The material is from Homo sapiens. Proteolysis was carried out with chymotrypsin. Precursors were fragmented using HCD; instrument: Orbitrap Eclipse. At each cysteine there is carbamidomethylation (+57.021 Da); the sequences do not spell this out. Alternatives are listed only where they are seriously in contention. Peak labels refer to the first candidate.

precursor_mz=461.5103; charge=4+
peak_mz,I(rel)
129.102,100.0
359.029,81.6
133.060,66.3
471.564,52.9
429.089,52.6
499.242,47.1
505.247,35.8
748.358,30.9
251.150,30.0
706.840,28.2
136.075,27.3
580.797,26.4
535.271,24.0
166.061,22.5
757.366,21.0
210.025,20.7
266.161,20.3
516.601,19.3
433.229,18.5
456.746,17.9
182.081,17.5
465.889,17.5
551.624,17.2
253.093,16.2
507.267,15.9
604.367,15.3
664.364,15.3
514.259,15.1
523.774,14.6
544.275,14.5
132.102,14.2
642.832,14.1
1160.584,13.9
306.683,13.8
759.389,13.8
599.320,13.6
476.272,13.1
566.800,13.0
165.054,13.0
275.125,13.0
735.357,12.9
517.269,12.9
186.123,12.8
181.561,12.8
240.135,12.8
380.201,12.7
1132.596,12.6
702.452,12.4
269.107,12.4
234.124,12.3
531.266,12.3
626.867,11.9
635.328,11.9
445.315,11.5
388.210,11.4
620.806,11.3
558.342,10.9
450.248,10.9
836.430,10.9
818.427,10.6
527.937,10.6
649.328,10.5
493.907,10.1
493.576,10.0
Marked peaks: 132.10 is y1; 251.15 is b2; 388.21 is b3; 456.75 is b9^2; 476.27 is y4; 604.37 is y5; 664.36 is y13^2
Putative peptide: IHHKPGGGQVEVKSEKL
Conf.: probable
Chemical formula: C81H135N25O24; Precursor mass error: +0.5 ppm; Share of listed intensity explained: 9%; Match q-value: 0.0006; Organism: Homo sapiens; Stretches of unproven order: I1-H2, P5-Q9, V10-V12, S14-K16